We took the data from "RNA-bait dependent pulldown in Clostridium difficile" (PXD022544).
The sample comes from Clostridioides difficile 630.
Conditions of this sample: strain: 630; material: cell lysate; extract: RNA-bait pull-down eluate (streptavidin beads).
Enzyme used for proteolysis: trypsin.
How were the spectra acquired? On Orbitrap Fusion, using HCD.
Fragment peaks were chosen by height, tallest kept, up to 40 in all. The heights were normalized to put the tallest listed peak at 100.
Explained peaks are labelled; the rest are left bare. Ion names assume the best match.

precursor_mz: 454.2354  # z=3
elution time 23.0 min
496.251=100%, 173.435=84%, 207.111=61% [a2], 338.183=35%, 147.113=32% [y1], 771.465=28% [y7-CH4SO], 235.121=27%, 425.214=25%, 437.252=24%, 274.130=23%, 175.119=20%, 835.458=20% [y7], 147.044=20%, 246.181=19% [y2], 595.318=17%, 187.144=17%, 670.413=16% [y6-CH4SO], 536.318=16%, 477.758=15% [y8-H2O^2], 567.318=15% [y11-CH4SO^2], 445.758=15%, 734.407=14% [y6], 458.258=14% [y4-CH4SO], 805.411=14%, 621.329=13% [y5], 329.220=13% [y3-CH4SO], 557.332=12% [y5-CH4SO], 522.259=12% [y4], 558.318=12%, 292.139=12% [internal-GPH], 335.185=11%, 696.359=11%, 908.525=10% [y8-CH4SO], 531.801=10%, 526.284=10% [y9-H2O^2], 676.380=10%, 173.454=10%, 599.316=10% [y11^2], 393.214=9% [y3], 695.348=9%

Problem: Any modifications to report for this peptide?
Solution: Yes. Mods: oxidation on M10.

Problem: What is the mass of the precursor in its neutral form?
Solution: Mass (neutral) 1359.684 Da, computed as (m/z − 1.00728) × 3.

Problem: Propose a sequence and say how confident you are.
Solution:
* YAGPHTLVEM[Oxidation]VK | 99%